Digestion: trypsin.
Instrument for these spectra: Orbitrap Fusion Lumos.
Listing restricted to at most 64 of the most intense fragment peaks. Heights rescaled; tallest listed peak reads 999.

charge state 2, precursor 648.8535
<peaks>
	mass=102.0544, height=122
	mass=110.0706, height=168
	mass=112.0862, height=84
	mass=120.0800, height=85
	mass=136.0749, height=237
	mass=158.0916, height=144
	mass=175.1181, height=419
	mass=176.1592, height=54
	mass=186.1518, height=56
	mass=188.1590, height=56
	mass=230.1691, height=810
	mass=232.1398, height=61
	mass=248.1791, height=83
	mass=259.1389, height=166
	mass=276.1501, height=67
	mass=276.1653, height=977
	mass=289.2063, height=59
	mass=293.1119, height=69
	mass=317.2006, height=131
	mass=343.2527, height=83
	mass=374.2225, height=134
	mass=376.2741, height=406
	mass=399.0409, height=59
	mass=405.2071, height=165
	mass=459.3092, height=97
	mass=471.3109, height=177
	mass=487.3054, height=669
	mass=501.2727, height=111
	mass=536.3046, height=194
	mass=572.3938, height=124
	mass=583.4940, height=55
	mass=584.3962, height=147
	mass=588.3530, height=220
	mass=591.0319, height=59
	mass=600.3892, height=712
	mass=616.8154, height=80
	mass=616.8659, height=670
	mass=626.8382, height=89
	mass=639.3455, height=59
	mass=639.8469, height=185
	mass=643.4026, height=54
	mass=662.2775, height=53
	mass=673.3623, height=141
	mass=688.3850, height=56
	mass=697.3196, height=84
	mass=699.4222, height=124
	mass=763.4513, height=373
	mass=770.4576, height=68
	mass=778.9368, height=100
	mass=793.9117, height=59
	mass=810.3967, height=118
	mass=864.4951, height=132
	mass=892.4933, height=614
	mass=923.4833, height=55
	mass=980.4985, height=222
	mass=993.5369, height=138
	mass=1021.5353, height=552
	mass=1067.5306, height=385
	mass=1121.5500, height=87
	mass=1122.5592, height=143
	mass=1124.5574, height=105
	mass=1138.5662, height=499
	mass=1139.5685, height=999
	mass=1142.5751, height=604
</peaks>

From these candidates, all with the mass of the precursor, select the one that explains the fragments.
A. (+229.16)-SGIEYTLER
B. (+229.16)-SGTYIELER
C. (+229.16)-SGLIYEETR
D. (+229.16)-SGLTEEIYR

Option C. Matched b and y ions by option: 8 for A, 6 for B, 13 for C and 8 for D.

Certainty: very high, 99%
Ion assignments: y1 (175.1181), y2 (276.1653), y3 (405.2071), y6 (810.3967), y7 (923.4833), y8 (980.4985), b1 (317.2006), b2 (374.2225), b3 (487.3054), b4 (600.3892), b5 (763.4513), b6 (892.4933), b7 (1021.5353), y1-NH3 (158.0916), y2-NH3 (259.1389), a1 (289.2063), a3 (459.3092), a4 (572.3938), a6 (864.4951), a7 (993.5369), parent-H2O++ (639.8469), int YE (293.1119), imm(E) (102.0544), imm(R-NH3) (112.0862), imm(Y) (136.0749), tag ion (230.1691)